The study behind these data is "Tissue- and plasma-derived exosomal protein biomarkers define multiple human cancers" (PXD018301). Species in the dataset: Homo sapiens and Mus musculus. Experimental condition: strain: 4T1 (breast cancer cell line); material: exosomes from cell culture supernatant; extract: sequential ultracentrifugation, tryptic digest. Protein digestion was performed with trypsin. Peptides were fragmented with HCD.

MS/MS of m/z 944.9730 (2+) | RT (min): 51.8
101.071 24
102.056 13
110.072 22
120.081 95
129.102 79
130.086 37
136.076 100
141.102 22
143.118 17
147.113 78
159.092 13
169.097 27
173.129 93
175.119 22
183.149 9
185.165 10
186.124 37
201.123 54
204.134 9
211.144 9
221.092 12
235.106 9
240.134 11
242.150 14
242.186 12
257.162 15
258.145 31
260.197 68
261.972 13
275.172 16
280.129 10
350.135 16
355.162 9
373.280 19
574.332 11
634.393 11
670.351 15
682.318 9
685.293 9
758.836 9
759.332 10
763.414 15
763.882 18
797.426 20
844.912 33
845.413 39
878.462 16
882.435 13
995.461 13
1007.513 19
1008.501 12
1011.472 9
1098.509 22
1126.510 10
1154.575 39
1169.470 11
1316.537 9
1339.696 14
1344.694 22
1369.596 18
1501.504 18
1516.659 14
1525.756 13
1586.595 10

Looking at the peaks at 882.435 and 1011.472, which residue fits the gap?
Observed 129.037, residue mass 129.043, matched to glutamate (E).

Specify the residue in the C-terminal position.
K, lysine.

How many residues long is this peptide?
The peptide has 15 residues.

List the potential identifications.
SIYGEK(cam)FEDENFILK - fairly confident

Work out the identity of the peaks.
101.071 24 ?
102.056 13 Imm-E
110.072 22 ?
120.081 95 Imm-F
129.102 79 y1-H2O+
130.086 37 y1-NH3+
136.076 100 Imm-Y
141.102 22 ?
143.118 17 ?
147.113 78 y1+
159.092 13 ?
169.097 27 ?
173.129 93 a2+
175.119 22 ?
183.149 9 ?
185.165 10 ?
186.124 37 ?
201.123 54 b2+
204.134 9 ?
211.144 9 ?
221.092 12 internal YG
235.106 9 ?
240.134 11 ?
242.150 14 ?
242.186 12 y2-H2O+
257.162 15 ?
258.145 31 ?
260.197 68 y2+
261.972 13 ?
275.172 16 ?
280.129 10 ?
350.135 16 internal YGE
355.162 9 ?
373.280 19 y3+
574.332 11 ?
634.393 11 y5+
670.351 15 y10++
682.318 9 ?
685.293 9 b11++
758.836 9 b12++
759.332 10 b12++ isotope
763.414 15 ?
763.882 18 ?
797.426 20 ?
844.912 33 y13++
845.413 39 y13++ isotope
878.462 16 y7+
882.435 13 b7+
995.461 13 ?
1007.513 19 y8+
1008.501 12 ?
1011.472 9 b8+
1098.509 22 a9+
1126.510 10 b9+
1154.575 39 y9+
1169.470 11 ?
1316.537 9 ?
1339.696 14 y10+
1344.694 22 ?
1369.596 18 b11+
1501.504 18 ?
1516.659 14 b12+
1525.756 13 y12+
1586.595 10 ?